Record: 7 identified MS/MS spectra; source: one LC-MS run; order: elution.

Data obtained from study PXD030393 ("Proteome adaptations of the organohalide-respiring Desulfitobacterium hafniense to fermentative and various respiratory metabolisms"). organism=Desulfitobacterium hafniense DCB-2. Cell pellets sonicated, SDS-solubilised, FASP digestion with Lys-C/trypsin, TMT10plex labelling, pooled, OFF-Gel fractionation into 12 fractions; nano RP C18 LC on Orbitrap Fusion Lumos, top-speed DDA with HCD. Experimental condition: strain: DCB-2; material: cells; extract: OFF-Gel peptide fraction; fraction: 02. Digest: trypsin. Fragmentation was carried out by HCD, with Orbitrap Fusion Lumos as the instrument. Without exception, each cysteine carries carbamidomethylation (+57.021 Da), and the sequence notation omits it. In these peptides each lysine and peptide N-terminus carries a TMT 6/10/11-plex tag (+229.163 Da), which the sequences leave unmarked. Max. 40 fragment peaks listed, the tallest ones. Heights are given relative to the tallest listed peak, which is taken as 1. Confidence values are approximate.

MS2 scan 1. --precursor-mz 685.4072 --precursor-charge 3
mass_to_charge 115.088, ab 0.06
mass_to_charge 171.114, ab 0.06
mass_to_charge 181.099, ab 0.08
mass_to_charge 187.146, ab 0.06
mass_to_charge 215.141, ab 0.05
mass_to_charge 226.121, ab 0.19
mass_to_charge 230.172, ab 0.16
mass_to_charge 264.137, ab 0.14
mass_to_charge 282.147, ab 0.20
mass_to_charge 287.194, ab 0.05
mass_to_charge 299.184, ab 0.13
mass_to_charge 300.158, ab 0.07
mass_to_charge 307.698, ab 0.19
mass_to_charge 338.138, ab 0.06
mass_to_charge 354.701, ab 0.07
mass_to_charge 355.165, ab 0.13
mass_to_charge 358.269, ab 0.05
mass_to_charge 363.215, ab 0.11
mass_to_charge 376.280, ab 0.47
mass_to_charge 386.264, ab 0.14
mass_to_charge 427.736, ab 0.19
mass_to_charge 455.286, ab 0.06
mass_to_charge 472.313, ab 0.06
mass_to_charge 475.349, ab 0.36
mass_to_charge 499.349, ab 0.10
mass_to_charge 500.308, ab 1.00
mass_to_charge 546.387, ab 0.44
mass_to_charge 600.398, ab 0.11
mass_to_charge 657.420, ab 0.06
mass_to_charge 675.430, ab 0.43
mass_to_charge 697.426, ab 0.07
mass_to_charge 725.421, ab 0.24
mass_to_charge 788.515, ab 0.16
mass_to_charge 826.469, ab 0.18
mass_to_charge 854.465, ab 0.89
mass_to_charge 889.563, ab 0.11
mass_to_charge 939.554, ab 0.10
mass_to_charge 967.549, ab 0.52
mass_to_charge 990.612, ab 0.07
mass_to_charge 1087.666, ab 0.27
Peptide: GVNPQELPTTLEAVK (firm)
Modified residues: only the fixed ones
Elemental formula: C86[13C]8H158N20[15N]2O28
Calculated monoisotopic mass: 2053.1825 Da
Precursor error: +8.4 ppm
Observed mass: 2053.200 Da
Labelled peaks:
mass_to_charge 115.088, ab 0.06, assignment unknown
mass_to_charge 171.114, ab 0.06, assignment int. AV
mass_to_charge 181.099, ab 0.08, assignment unknown
mass_to_charge 187.146, ab 0.06, assignment int. TL-CO
mass_to_charge 215.141, ab 0.05, assignment int. TL
mass_to_charge 226.121, ab 0.19, assignment int. PQ
mass_to_charge 230.172, ab 0.16, assignment tag ion
mass_to_charge 264.137, ab 0.14, assignment unknown
mass_to_charge 282.147, ab 0.20, assignment int. PTT-H2O
mass_to_charge 287.194, ab 0.05, assignment b1
mass_to_charge 299.184, ab 0.13, assignment unknown
mass_to_charge 300.158, ab 0.07, assignment int. PTT
mass_to_charge 307.698, ab 0.19, assignment unknown
mass_to_charge 338.138, ab 0.06, assignment unknown
mass_to_charge 354.701, ab 0.07, assignment unknown
mass_to_charge 355.165, ab 0.13, assignment int. PQE
mass_to_charge 358.269, ab 0.05, assignment a2
mass_to_charge 363.215, ab 0.11, assignment unknown
mass_to_charge 376.280, ab 0.47, assignment y1
mass_to_charge 386.264, ab 0.14, assignment b2
mass_to_charge 427.736, ab 0.19, assignment unknown
mass_to_charge 455.286, ab 0.06, assignment unknown
mass_to_charge 472.313, ab 0.06, assignment a3
mass_to_charge 475.349, ab 0.36, assignment y2
mass_to_charge 499.349, ab 0.10, assignment unknown
mass_to_charge 500.308, ab 1.00, assignment b3
mass_to_charge 546.387, ab 0.44, assignment y3
mass_to_charge 600.398, ab 0.11, assignment unknown
mass_to_charge 657.420, ab 0.06, assignment y4-H2O
mass_to_charge 675.430, ab 0.43, assignment y4
mass_to_charge 697.426, ab 0.07, assignment a5
mass_to_charge 725.421, ab 0.24, assignment b5
mass_to_charge 788.515, ab 0.16, assignment y5
mass_to_charge 826.469, ab 0.18, assignment y13-NH3^2
mass_to_charge 854.465, ab 0.89, assignment b6
mass_to_charge 889.563, ab 0.11, assignment y6
mass_to_charge 939.554, ab 0.10, assignment a7
mass_to_charge 967.549, ab 0.52, assignment b7
mass_to_charge 990.612, ab 0.07, assignment y7
mass_to_charge 1087.666, ab 0.27, assignment y8

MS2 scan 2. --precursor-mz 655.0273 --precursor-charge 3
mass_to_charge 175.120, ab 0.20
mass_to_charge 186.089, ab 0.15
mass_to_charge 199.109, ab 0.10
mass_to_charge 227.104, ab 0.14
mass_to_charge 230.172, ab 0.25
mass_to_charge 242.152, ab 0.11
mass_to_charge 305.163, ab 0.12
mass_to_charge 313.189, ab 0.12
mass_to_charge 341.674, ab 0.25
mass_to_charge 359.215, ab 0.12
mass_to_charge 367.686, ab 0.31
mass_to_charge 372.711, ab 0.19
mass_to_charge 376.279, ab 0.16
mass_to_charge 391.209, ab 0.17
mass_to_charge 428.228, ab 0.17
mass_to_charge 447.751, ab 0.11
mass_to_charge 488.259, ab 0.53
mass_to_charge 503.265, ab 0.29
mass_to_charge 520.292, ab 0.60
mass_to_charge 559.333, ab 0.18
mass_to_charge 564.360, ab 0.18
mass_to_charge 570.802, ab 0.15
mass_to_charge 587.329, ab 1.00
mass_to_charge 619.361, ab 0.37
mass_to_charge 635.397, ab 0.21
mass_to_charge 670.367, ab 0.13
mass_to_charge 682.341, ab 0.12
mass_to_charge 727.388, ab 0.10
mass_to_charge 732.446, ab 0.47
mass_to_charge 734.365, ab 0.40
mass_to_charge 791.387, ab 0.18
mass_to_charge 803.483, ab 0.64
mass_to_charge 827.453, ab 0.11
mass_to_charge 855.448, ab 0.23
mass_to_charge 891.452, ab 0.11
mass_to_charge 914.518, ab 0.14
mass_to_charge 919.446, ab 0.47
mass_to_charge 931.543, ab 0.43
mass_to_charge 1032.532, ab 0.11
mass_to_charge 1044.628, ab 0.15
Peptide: EEVM(ox)GQLQAIVPTFR (firm)
Modified residues: oxidation on M4
Elemental formula: C84[13C]4H144N21[15N]O26S
Calculated monoisotopic mass: 1962.0447 Da
Precursor error: +7.8 ppm
Observed mass: 1962.060 Da
Labelled peaks:
mass_to_charge 175.120, ab 0.20, assignment y1
mass_to_charge 186.089, ab 0.15, assignment int. GQ
mass_to_charge 199.109, ab 0.10, assignment int. PT
mass_to_charge 227.104, ab 0.14, assignment unknown
mass_to_charge 230.172, ab 0.25, assignment tag ion
mass_to_charge 242.152, ab 0.11, assignment int. QL
mass_to_charge 305.163, ab 0.12, assignment y2-NH3
mass_to_charge 313.189, ab 0.12, assignment int. LQA
mass_to_charge 341.674, ab 0.25, assignment unknown
mass_to_charge 359.215, ab 0.12, assignment b1
mass_to_charge 367.686, ab 0.31, assignment unknown
mass_to_charge 372.711, ab 0.19, assignment unknown
mass_to_charge 376.279, ab 0.16, assignment unknown
mass_to_charge 391.209, ab 0.17, assignment unknown
mass_to_charge 428.228, ab 0.17, assignment unknown
mass_to_charge 447.751, ab 0.11, assignment unknown
mass_to_charge 488.259, ab 0.53, assignment b2
mass_to_charge 503.265, ab 0.29, assignment y4-NH3
mass_to_charge 520.292, ab 0.60, assignment y4
mass_to_charge 559.333, ab 0.18, assignment a3
mass_to_charge 564.360, ab 0.18, assignment unknown
mass_to_charge 570.802, ab 0.15, assignment unknown
mass_to_charge 587.329, ab 1.00, assignment b3
mass_to_charge 619.361, ab 0.37, assignment y5
mass_to_charge 635.397, ab 0.21, assignment unknown
mass_to_charge 670.367, ab 0.13, assignment b4-CH4SO
mass_to_charge 682.341, ab 0.12, assignment unknown
mass_to_charge 727.388, ab 0.10, assignment b5-CH4SO
mass_to_charge 732.446, ab 0.47, assignment y6
mass_to_charge 734.365, ab 0.40, assignment b4
mass_to_charge 791.387, ab 0.18, assignment b5
mass_to_charge 803.483, ab 0.64, assignment y7
mass_to_charge 827.453, ab 0.11, assignment unknown
mass_to_charge 855.448, ab 0.23, assignment b6-CH4SO
mass_to_charge 891.452, ab 0.11, assignment a6
mass_to_charge 914.518, ab 0.14, assignment y8-NH3
mass_to_charge 919.446, ab 0.47, assignment b6
mass_to_charge 931.543, ab 0.43, assignment y8
mass_to_charge 1032.532, ab 0.11, assignment b7
mass_to_charge 1044.628, ab 0.15, assignment y9

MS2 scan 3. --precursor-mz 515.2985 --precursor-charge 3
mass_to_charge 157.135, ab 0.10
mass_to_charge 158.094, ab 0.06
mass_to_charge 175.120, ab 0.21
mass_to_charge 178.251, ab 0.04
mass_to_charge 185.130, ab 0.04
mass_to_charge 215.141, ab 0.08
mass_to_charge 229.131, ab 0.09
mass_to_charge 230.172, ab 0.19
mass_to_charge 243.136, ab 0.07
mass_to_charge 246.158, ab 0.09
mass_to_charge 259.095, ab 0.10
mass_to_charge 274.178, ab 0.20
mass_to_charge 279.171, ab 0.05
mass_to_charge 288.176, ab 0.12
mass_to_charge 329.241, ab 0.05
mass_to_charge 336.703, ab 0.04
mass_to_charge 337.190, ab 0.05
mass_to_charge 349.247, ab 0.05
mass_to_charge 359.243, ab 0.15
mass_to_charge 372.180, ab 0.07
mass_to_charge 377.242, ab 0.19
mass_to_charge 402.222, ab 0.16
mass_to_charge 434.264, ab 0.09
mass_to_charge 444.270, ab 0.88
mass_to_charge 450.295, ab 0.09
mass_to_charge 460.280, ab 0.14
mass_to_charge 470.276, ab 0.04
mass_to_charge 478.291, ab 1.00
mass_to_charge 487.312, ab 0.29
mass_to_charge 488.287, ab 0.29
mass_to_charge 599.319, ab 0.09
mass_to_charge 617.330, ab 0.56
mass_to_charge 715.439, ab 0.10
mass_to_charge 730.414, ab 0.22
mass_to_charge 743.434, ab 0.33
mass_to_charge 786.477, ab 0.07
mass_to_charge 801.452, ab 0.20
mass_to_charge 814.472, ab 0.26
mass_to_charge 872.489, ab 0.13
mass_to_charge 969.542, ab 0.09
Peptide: FTPPAAIEEIAR (firm)
Modified residues: only the fixed ones
Elemental formula: C68[13C]4H115N16[15N]O20
Calculated monoisotopic mass: 1542.8609 Da
Precursor error: +8.3 ppm
Observed mass: 1542.874 Da
Labelled peaks:
mass_to_charge 157.135, ab 0.10, assignment int. AI-CO
mass_to_charge 158.094, ab 0.06, assignment y1-NH3
mass_to_charge 175.120, ab 0.21, assignment y1
mass_to_charge 178.251, ab 0.04, assignment unknown
mass_to_charge 185.130, ab 0.04, assignment int. AI
mass_to_charge 215.141, ab 0.08, assignment int. IE-CO
mass_to_charge 229.131, ab 0.09, assignment y2-NH3
mass_to_charge 230.172, ab 0.19, assignment tag ion
mass_to_charge 243.136, ab 0.07, assignment int. IE
mass_to_charge 246.158, ab 0.09, assignment y2
mass_to_charge 259.095, ab 0.10, assignment int. EE
mass_to_charge 274.178, ab 0.20, assignment unknown
mass_to_charge 279.171, ab 0.05, assignment unknown
mass_to_charge 288.176, ab 0.12, assignment unknown
mass_to_charge 329.241, ab 0.05, assignment unknown
mass_to_charge 336.703, ab 0.04, assignment unknown
mass_to_charge 337.190, ab 0.05, assignment int. PPAA
mass_to_charge 349.247, ab 0.05, assignment a1
mass_to_charge 359.243, ab 0.15, assignment y3
mass_to_charge 372.180, ab 0.07, assignment int. IEE
mass_to_charge 377.242, ab 0.19, assignment b1
mass_to_charge 402.222, ab 0.16, assignment unknown
mass_to_charge 434.264, ab 0.09, assignment unknown
mass_to_charge 444.270, ab 0.88, assignment unknown
mass_to_charge 450.295, ab 0.09, assignment a2
mass_to_charge 460.280, ab 0.14, assignment b2-H2O
mass_to_charge 470.276, ab 0.04, assignment y4-H2O
mass_to_charge 478.291, ab 1.00, assignment b2
mass_to_charge 487.312, ab 0.29, assignment unknown
mass_to_charge 488.287, ab 0.29, assignment y4
mass_to_charge 599.319, ab 0.09, assignment y5-H2O
mass_to_charge 617.330, ab 0.56, assignment y5
mass_to_charge 715.439, ab 0.10, assignment a5
mass_to_charge 730.414, ab 0.22, assignment y6
mass_to_charge 743.434, ab 0.33, assignment b5
mass_to_charge 786.477, ab 0.07, assignment a6
mass_to_charge 801.452, ab 0.20, assignment y7
mass_to_charge 814.472, ab 0.26, assignment b6
mass_to_charge 872.489, ab 0.13, assignment y8
mass_to_charge 969.542, ab 0.09, assignment y9

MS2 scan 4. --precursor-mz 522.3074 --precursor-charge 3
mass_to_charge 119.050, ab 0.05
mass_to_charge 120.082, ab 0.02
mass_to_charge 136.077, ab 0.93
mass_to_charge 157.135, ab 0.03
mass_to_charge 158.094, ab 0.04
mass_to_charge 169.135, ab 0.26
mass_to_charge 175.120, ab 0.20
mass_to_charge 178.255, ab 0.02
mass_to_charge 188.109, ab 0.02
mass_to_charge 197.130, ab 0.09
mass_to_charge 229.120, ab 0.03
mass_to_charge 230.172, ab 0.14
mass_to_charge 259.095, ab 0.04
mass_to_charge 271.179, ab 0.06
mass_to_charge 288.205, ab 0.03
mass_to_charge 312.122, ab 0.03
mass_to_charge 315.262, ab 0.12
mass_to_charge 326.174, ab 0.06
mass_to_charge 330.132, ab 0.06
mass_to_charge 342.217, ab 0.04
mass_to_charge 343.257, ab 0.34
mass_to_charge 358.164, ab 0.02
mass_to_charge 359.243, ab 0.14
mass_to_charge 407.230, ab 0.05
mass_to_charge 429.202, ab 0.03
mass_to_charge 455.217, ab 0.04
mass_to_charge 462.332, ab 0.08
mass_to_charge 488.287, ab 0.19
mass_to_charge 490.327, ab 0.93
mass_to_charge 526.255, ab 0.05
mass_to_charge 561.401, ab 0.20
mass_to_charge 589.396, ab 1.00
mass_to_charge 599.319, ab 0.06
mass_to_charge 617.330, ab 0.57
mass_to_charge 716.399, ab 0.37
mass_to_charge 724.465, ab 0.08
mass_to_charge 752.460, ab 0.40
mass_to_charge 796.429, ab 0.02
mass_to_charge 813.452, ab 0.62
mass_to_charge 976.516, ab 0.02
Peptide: IFVYPVEEAIR (firm)
Modified residues: only the fixed ones
Elemental formula: C72[13C]4H118N15[15N]O19
Calculated monoisotopic mass: 1563.8864 Da
Precursor error: +8.9 ppm
Observed mass: 1563.900 Da
Labelled peaks:
mass_to_charge 119.050, ab 0.05, assignment unknown
mass_to_charge 120.082, ab 0.02, assignment immonium F
mass_to_charge 136.077, ab 0.93, assignment immonium Y
mass_to_charge 157.135, ab 0.03, assignment unknown
mass_to_charge 158.094, ab 0.04, assignment y1-NH3
mass_to_charge 169.135, ab 0.26, assignment int. PV-CO
mass_to_charge 175.120, ab 0.20, assignment y1
mass_to_charge 178.255, ab 0.02, assignment unknown
mass_to_charge 188.109, ab 0.02, assignment unknown
mass_to_charge 197.130, ab 0.09, assignment int. PV
mass_to_charge 229.120, ab 0.03, assignment int. VE
mass_to_charge 230.172, ab 0.14, assignment tag ion
mass_to_charge 259.095, ab 0.04, assignment int. EE
mass_to_charge 271.179, ab 0.06, assignment y2-NH3
mass_to_charge 288.205, ab 0.03, assignment y2
mass_to_charge 312.122, ab 0.03, assignment int. EEA-H2O
mass_to_charge 315.262, ab 0.12, assignment a1
mass_to_charge 326.174, ab 0.06, assignment int. PVE
mass_to_charge 330.132, ab 0.06, assignment int. EEA
mass_to_charge 342.217, ab 0.04, assignment y3-NH3
mass_to_charge 343.257, ab 0.34, assignment b1
mass_to_charge 358.164, ab 0.02, assignment int. VEE
mass_to_charge 359.243, ab 0.14, assignment y3
mass_to_charge 407.230, ab 0.05, assignment y7^2
mass_to_charge 429.202, ab 0.03, assignment int. VEEA
mass_to_charge 455.217, ab 0.04, assignment int. PVEE
mass_to_charge 462.332, ab 0.08, assignment a2
mass_to_charge 488.287, ab 0.19, assignment y4
mass_to_charge 490.327, ab 0.93, assignment b2
mass_to_charge 526.255, ab 0.05, assignment int. PVEEA
mass_to_charge 561.401, ab 0.20, assignment a3
mass_to_charge 589.396, ab 1.00, assignment b3
mass_to_charge 599.319, ab 0.06, assignment y5-H2O
mass_to_charge 617.330, ab 0.57, assignment y5
mass_to_charge 716.399, ab 0.37, assignment y6
mass_to_charge 724.465, ab 0.08, assignment a4
mass_to_charge 752.460, ab 0.40, assignment b4
mass_to_charge 796.429, ab 0.02, assignment y7-NH3
mass_to_charge 813.452, ab 0.62, assignment y7
mass_to_charge 976.516, ab 0.02, assignment y8

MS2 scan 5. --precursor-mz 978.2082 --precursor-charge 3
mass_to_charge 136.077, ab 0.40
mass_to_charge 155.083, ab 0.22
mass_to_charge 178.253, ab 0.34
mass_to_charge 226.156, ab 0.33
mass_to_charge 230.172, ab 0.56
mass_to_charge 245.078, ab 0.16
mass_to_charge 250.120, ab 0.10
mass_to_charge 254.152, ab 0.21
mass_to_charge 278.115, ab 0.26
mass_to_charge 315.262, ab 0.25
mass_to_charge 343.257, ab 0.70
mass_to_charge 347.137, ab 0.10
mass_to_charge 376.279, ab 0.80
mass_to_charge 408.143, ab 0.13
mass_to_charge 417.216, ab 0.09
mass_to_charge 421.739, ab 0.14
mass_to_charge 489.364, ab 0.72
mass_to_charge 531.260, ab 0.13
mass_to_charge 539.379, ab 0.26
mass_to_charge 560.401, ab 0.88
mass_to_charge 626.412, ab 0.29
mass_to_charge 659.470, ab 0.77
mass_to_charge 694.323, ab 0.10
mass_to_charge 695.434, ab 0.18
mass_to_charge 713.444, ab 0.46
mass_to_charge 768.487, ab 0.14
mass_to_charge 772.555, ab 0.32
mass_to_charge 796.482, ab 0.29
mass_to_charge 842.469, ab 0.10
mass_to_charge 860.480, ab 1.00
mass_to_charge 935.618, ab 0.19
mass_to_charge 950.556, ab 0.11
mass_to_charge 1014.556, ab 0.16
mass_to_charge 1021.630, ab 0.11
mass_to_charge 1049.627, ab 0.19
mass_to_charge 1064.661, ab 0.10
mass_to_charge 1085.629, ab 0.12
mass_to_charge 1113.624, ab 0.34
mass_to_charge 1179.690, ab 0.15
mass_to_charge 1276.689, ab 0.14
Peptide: IPVSSM(ox)PGVYNYSLDEYIVALK (firm)
Modified residues: oxidation on M6
Elemental formula: C130[13C]8H216N26[15N]2O39S
Calculated monoisotopic mass: 2931.5709 Da
Precursor error: +10.9 ppm
Observed mass: 2931.603 Da
Labelled peaks:
mass_to_charge 136.077, ab 0.40, assignment immonium Y
mass_to_charge 155.083, ab 0.22, assignment int. PG
mass_to_charge 178.253, ab 0.34, assignment unknown
mass_to_charge 226.156, ab 0.33, assignment unknown
mass_to_charge 230.172, ab 0.56, assignment tag ion
mass_to_charge 245.078, ab 0.16, assignment int. DE
mass_to_charge 250.120, ab 0.10, assignment int. YN-CO
mass_to_charge 254.152, ab 0.21, assignment int. PGV
mass_to_charge 278.115, ab 0.26, assignment int. YN
mass_to_charge 315.262, ab 0.25, assignment a1
mass_to_charge 343.257, ab 0.70, assignment b1
mass_to_charge 347.137, ab 0.10, assignment unknown
mass_to_charge 376.279, ab 0.80, assignment y1
mass_to_charge 408.143, ab 0.13, assignment int. DEY
mass_to_charge 417.216, ab 0.09, assignment int. PGVY
mass_to_charge 421.739, ab 0.14, assignment unknown
mass_to_charge 489.364, ab 0.72, assignment y2
mass_to_charge 531.260, ab 0.13, assignment int. PGVYN
mass_to_charge 539.379, ab 0.26, assignment b3
mass_to_charge 560.401, ab 0.88, assignment y3
mass_to_charge 626.412, ab 0.29, assignment b4
mass_to_charge 659.470, ab 0.77, assignment y4
mass_to_charge 694.323, ab 0.10, assignment int. PGVYNY
mass_to_charge 695.434, ab 0.18, assignment b5-H2O
mass_to_charge 713.444, ab 0.46, assignment b5
mass_to_charge 768.487, ab 0.14, assignment unknown
mass_to_charge 772.555, ab 0.32, assignment y5
mass_to_charge 796.482, ab 0.29, assignment b6-CH4SO
mass_to_charge 842.469, ab 0.10, assignment b6-H2O
mass_to_charge 860.480, ab 1.00, assignment b6
mass_to_charge 935.618, ab 0.19, assignment y6
mass_to_charge 950.556, ab 0.11, assignment b8-CH4SO
mass_to_charge 1014.556, ab 0.16, assignment b8
mass_to_charge 1021.630, ab 0.11, assignment unknown
mass_to_charge 1049.627, ab 0.19, assignment b9-CH4SO
mass_to_charge 1064.661, ab 0.10, assignment y7
mass_to_charge 1085.629, ab 0.12, assignment a9
mass_to_charge 1113.624, ab 0.34, assignment b9
mass_to_charge 1179.690, ab 0.15, assignment y8
mass_to_charge 1276.689, ab 0.14, assignment b10

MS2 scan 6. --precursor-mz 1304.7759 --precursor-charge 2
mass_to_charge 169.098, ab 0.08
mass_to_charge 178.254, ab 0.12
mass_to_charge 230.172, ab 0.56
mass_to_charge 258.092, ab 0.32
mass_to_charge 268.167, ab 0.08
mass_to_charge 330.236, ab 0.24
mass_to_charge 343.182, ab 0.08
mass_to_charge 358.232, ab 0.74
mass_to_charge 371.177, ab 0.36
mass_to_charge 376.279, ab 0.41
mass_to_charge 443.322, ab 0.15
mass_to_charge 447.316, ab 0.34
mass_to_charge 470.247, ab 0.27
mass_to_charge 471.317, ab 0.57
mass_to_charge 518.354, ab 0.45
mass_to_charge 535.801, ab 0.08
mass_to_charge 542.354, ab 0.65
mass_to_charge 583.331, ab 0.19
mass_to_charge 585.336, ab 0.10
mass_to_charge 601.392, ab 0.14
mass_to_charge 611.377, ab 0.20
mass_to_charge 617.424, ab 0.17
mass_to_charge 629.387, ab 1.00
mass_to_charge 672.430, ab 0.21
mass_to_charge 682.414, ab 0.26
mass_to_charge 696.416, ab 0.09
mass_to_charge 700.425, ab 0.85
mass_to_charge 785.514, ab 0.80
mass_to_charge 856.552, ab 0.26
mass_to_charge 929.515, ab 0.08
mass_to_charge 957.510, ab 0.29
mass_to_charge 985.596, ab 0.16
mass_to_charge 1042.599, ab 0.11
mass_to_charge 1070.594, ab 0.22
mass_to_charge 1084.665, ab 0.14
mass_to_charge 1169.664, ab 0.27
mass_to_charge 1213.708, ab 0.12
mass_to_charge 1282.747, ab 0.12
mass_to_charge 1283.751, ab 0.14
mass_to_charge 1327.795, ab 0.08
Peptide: QLASAPCIVLLEVEAPAVAAK (firm)
Modified residues: only the fixed ones
Elemental formula: C112[13C]8H204N26[15N]2O33S
Calculated monoisotopic mass: 2607.5075 Da
Precursor error: +11.4 ppm
Observed mass: 2607.537 Da
Labelled peaks:
mass_to_charge 169.098, ab 0.08, assignment int. AP
mass_to_charge 178.254, ab 0.12, assignment unknown
mass_to_charge 230.172, ab 0.56, assignment tag ion
mass_to_charge 258.092, ab 0.32, assignment int. PC
mass_to_charge 268.167, ab 0.08, assignment int. PAV
mass_to_charge 330.236, ab 0.24, assignment a1
mass_to_charge 343.182, ab 0.08, assignment unknown
mass_to_charge 358.232, ab 0.74, assignment b1
mass_to_charge 371.177, ab 0.36, assignment int. PCI
mass_to_charge 376.279, ab 0.41, assignment y1
mass_to_charge 443.322, ab 0.15, assignment a2
mass_to_charge 447.316, ab 0.34, assignment y2
mass_to_charge 470.247, ab 0.27, assignment int. PCIV
mass_to_charge 471.317, ab 0.57, assignment b2
mass_to_charge 518.354, ab 0.45, assignment y3
mass_to_charge 535.801, ab 0.08, assignment unknown
mass_to_charge 542.354, ab 0.65, assignment b3
mass_to_charge 583.331, ab 0.19, assignment int. PCIVL
mass_to_charge 585.336, ab 0.10, assignment unknown
mass_to_charge 601.392, ab 0.14, assignment a4
mass_to_charge 611.377, ab 0.20, assignment b4-H2O
mass_to_charge 617.424, ab 0.17, assignment y4
mass_to_charge 629.387, ab 1.00, assignment b4
mass_to_charge 672.430, ab 0.21, assignment a5
mass_to_charge 682.414, ab 0.26, assignment b5-H2O
mass_to_charge 696.416, ab 0.09, assignment int. PCIVLL
mass_to_charge 700.425, ab 0.85, assignment b5
mass_to_charge 785.514, ab 0.80, assignment y6
mass_to_charge 856.552, ab 0.26, assignment y7
mass_to_charge 929.515, ab 0.08, assignment a7
mass_to_charge 957.510, ab 0.29, assignment b7
mass_to_charge 985.596, ab 0.16, assignment y8
mass_to_charge 1042.599, ab 0.11, assignment a8
mass_to_charge 1070.594, ab 0.22, assignment b8
mass_to_charge 1084.665, ab 0.14, assignment y9
mass_to_charge 1169.664, ab 0.27, assignment b9
mass_to_charge 1213.708, ab 0.12, assignment y10
mass_to_charge 1282.747, ab 0.12, assignment b10
mass_to_charge 1283.751, ab 0.14, assignment b10+i
mass_to_charge 1327.795, ab 0.08, assignment unknown

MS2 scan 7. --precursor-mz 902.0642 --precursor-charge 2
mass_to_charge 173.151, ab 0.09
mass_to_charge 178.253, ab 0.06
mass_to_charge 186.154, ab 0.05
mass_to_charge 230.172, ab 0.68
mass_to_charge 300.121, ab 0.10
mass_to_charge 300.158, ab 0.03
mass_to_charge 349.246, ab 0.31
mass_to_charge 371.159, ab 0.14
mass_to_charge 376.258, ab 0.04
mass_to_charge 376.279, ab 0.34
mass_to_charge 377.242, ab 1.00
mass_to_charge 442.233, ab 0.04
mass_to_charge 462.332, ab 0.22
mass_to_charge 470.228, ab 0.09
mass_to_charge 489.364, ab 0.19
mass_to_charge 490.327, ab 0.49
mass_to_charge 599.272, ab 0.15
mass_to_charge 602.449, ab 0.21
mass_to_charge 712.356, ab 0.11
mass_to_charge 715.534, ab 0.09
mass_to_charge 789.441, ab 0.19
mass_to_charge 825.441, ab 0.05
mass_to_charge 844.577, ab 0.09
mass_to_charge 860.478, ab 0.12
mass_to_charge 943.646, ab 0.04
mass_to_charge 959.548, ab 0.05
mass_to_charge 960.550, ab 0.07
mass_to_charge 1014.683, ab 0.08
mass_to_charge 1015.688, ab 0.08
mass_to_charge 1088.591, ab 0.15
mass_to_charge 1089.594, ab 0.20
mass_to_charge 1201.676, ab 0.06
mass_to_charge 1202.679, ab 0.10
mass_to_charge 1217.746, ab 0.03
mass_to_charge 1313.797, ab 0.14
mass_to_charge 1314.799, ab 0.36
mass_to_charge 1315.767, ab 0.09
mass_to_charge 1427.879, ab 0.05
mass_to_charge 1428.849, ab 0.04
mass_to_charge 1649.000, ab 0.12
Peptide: FIPSDAVEILIK (firm)
Modified residues: only the fixed ones
Elemental formula: C80[13C]8H145N15[15N]2O22
Calculated monoisotopic mass: 1802.0959 Da
Precursor error: +9.9 ppm
Observed mass: 1802.114 Da
Labelled peaks:
mass_to_charge 173.151, ab 0.09, assignment unknown
mass_to_charge 178.253, ab 0.06, assignment unknown
mass_to_charge 186.154, ab 0.05, assignment unknown
mass_to_charge 230.172, ab 0.68, assignment tag ion
mass_to_charge 300.121, ab 0.10, assignment int. PSD
mass_to_charge 300.158, ab 0.03, assignment int. AVE
mass_to_charge 349.246, ab 0.31, assignment a1
mass_to_charge 371.159, ab 0.14, assignment int. PSDA
mass_to_charge 376.258, ab 0.04, assignment unknown
mass_to_charge 376.279, ab 0.34, assignment y1
mass_to_charge 377.242, ab 1.00, assignment b1
mass_to_charge 442.233, ab 0.04, assignment unknown
mass_to_charge 462.332, ab 0.22, assignment a2
mass_to_charge 470.228, ab 0.09, assignment int. PSDAV
mass_to_charge 489.364, ab 0.19, assignment y2
mass_to_charge 490.327, ab 0.49, assignment b2
mass_to_charge 599.272, ab 0.15, assignment int. PSDAVE
mass_to_charge 602.449, ab 0.21, assignment y3
mass_to_charge 712.356, ab 0.11, assignment unknown
mass_to_charge 715.534, ab 0.09, assignment y4
mass_to_charge 789.441, ab 0.19, assignment b5
mass_to_charge 825.441, ab 0.05, assignment unknown
mass_to_charge 844.577, ab 0.09, assignment y5
mass_to_charge 860.478, ab 0.12, assignment b6
mass_to_charge 943.646, ab 0.04, assignment y6
mass_to_charge 959.548, ab 0.05, assignment b7
mass_to_charge 960.550, ab 0.07, assignment unknown
mass_to_charge 1014.683, ab 0.08, assignment y7
mass_to_charge 1015.688, ab 0.08, assignment y7+i
mass_to_charge 1088.591, ab 0.15, assignment b8
mass_to_charge 1089.594, ab 0.20, assignment b8+i
mass_to_charge 1201.676, ab 0.06, assignment b9
mass_to_charge 1202.679, ab 0.10, assignment unknown
mass_to_charge 1217.746, ab 0.03, assignment unknown
mass_to_charge 1313.797, ab 0.14, assignment y10
mass_to_charge 1314.799, ab 0.36, assignment unknown
mass_to_charge 1315.767, ab 0.09, assignment unknown
mass_to_charge 1427.879, ab 0.05, assignment unknown
mass_to_charge 1428.849, ab 0.04, assignment unknown
mass_to_charge 1649.000, ab 0.12, assignment unknown